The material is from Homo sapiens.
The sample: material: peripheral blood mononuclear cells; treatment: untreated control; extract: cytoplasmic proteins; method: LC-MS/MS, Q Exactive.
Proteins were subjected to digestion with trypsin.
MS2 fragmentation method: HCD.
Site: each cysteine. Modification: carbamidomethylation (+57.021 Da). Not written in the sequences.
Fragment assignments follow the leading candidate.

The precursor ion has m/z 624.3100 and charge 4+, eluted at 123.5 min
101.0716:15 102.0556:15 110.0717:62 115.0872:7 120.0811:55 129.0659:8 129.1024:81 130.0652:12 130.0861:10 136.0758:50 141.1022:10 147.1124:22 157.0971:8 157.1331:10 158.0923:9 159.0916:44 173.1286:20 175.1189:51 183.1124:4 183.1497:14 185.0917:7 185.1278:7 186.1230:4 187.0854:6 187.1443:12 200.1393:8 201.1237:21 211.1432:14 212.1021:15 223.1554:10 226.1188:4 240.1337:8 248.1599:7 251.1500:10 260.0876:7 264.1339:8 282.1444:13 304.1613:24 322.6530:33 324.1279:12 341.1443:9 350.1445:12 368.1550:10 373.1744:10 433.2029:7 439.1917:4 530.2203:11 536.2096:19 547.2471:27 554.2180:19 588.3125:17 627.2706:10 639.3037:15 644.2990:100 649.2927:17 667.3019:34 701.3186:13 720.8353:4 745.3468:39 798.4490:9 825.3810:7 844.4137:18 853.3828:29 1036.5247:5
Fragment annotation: 175.1189 y1+ +R | 304.1613 y2+ +E | 433.2029 y3+ +E | 547.2471 y4+ +N | 644.2990 y5+ +P | 322.6530 y5++ | 745.3468 y6+ +T | 373.1744 y6++ | 844.4137 y7+ +V | 368.1550 b3+ +ETH | 439.1917 b4+ +A | 554.2180 b5+ +D | 667.3019 b6+ +L | 853.3828 b7+ +W | 158.0923 y1-NH3+ | 530.2203 y4-NH3+ | 627.2706 y5-NH3+ | 350.1445 b3-H2O+ | 536.2096 b5-H2O+ | 649.2927 b6-H2O+ | 102.0556 a1+ | 639.3037 a6+ | 825.3810 a7+ | 173.1286 VT-CO internal | 183.1124 VT-H2O internal | 183.1497 PL-CO internal | 200.1393 AK internal | 201.1237 VT internal | 211.1432 PL internal | 212.1021 PN internal | 324.1279 HAD internal | 341.1443 PNE internal | 588.3125 PAKQY internal | 101.0716 Imm-Q | 110.0717 Imm-H | 136.0758 Imm-Y | 159.0916 Imm-W
Sequence: ETHADLWPAKQYPLVTPNEER
Confidence: strong
Theoretical neutral mass: 2493.2288 Da | Share of listed intensity explained: 70% | Bonds covered: 12 of 20 | Protein match: Coatomer subunit beta' (COPB2, P35606) | Residues: 813-833 | Protein's organism: Homo sapiens | Precursor neutral mass: 2493.211 Da